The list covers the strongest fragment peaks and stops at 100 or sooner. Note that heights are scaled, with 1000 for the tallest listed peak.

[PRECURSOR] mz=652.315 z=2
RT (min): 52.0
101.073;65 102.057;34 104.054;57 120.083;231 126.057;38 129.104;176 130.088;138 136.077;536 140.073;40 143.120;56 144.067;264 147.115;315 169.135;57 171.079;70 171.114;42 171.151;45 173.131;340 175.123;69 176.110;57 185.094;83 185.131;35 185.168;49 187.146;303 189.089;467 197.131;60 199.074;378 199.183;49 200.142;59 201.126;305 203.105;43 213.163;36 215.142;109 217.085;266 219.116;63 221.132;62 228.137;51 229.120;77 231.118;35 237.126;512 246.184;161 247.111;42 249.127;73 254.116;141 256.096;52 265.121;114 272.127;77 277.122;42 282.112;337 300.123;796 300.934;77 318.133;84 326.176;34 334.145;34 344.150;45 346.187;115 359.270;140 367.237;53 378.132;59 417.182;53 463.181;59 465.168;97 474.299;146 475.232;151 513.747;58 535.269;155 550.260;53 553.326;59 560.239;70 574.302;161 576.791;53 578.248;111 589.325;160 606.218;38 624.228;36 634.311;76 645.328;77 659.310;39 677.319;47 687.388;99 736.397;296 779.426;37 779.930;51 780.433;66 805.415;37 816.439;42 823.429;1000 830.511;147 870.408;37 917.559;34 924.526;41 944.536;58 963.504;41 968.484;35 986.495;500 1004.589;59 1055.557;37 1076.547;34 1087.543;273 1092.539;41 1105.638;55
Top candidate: DTTYSFDDLVK
Match confidence: almost certain, 99%
Formula: C58H86N12O22 | Calculated mass: 1302.5980 Da | Matched intensity: 60% | Precursor neutral mass: 1302.615 Da | Residues whose order the peaks leave open: D1-T2
Identified fragments: {"y1": 147.115, "y2": 246.184, "y3": 359.270, "y4": 474.299, "y5": 589.325, "y6": 736.397, "y7": 823.429, "y8": 986.495, "y9": 1087.543, "b2": 217.085, "b3": 318.133, "y1-H2O": 129.104, "y1-NH3": 130.088, "y7-H2O": 805.415, "y8-H2O": 968.484, "y9-H2O²⁺": 535.269, "b2-H2O": 199.074, "b3-H2O": 300.123, "a2": 189.089, "TT-H2O internal": 185.094, "LV-CO internal": 185.168, "DL-CO internal": 201.126, "TT internal": 203.105, "LV internal": 213.163, "DL internal": 229.120, "TY-CO internal": 237.126, "TY-H2O internal": 247.111, "TY internal": 265.121, "DDL internal": 344.150, "FDD internal": 378.132, "SFDD internal": 465.168, "imm F": 120.083, "imm Y": 136.077}

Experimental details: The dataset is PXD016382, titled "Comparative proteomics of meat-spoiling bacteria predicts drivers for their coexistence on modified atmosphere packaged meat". Experimental condition: material: bacterial cells; medium: meat simulation medium; time: exponential growth phase. Digestion protease: trypsin. Precursors were fragmented using HCD; instrument: Q Exactive HF-X.